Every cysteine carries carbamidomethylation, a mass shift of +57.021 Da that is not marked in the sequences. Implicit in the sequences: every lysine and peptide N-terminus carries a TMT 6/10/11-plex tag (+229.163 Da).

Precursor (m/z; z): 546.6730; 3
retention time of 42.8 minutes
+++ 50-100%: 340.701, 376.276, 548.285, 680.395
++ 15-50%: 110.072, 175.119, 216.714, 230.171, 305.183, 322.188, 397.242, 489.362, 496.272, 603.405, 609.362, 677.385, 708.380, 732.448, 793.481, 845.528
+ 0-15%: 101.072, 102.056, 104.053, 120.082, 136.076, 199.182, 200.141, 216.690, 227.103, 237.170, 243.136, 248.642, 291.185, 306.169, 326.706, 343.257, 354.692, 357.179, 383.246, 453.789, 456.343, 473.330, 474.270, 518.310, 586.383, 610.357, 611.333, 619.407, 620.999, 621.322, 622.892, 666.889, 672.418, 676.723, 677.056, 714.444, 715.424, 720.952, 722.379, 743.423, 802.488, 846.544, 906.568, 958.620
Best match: EHLAILENIK, 0.99
PTMs: only the fixed ones; Molecular formula: C69[13C]8H130N16[15N]2O20; Calculated monoisotopic mass: 1636.9918 Da; Error: +3.3 ppm; Intensity explained: 63%; Species: Rattus norvegicus; Order not shown by the fragments: E1-H2
Peak identities:
102.06: Imm-E
110.07: Imm-H
230.17: tag ion
243.14: LE internal
248.64: b2^2
305.18: b3^2
322.19: HLA internal
340.70: b4^2
357.18: LEN internal
376.28: y1
397.24: b5^2
453.79: b6^2
489.36: y2
496.27: b2
518.31: b7^2
586.38: y3-17
603.41: y3
609.36: b3
680.40: b4
714.44: y4-18
715.42: y4-17
732.45: y4
793.48: b5
845.53: y5
906.57: b6
958.62: y6

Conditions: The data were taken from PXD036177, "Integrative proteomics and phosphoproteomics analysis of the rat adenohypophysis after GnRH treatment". Sampled organism(s): Rattus norvegicus. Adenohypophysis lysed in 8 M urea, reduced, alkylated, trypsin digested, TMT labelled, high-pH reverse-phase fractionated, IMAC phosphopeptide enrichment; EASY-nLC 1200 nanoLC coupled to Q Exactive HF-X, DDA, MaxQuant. The sample: material: adenohypophysis; multiplexed conditions: negative control and GnRH (gonadorelin) treated. Proteins were subjected to digestion with trypsin. Fragmentation was carried out by HCD.